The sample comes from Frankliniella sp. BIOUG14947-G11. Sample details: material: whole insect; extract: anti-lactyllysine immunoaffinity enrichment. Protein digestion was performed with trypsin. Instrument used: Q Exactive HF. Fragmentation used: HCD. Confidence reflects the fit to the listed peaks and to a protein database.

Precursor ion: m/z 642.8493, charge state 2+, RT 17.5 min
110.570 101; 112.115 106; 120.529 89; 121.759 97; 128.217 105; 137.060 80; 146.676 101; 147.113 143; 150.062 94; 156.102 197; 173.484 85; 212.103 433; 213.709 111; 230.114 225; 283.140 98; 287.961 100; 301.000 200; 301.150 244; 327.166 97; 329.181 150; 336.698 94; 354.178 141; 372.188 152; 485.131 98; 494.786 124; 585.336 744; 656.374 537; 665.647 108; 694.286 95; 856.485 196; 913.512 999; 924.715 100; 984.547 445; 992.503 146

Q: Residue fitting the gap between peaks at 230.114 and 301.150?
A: The residue matching the gap of 71.036 is alanine (A), residue mass 71.037.

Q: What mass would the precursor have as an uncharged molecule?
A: Subtract 1.00728 from the m/z and multiply the result by 2: 1283.684 Da.

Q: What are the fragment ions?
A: y1 +K at 147.113, y7 at 585.336, y8 +A at 656.374, y9 +K(lac) at 856.485, y10 +G at 913.512, y11 +A at 984.547, b3 +GTA at 230.114, b4 +A at 301.150, b5 +A at 372.188, y4-NH3 at 329.181, b3-H2O at 212.103, b4-H2O at 283.140, b5-H2O at 354.178

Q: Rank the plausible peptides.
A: GTAAAGK(lac)APAAAAGK (90%)